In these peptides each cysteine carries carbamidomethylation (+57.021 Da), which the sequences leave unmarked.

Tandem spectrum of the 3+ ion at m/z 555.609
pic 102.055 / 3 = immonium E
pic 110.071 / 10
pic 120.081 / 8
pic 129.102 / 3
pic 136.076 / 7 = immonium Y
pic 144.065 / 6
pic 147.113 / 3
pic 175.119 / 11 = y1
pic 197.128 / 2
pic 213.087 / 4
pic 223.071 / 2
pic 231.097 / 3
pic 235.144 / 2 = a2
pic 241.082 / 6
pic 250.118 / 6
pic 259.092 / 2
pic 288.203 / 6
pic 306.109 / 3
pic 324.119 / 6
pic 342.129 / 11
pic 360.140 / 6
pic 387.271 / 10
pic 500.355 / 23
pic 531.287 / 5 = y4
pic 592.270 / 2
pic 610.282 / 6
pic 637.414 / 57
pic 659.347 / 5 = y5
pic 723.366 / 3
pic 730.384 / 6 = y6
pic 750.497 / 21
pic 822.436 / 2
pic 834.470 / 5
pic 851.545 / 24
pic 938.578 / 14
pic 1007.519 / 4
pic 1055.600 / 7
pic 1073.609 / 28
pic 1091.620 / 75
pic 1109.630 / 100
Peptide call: VYDESLEVAQDLQR - 0.90
PTMs: none
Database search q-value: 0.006
Neutral mass: 1663.805 Da

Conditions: Organism: Nicotiana benthamiana. The sample: material: leaf nuclear fractions and isolated Cajal bodies; extract: fluorescence-activated sorted nuclei and particles, crosslink reversed; method: label-free, Orbitrap Exploris 480, top20 HCD; pooled peak list. For digestion, trypsin was used. Processing: isotope clusters collapsed and converted to charge 1; other peaks left as measured.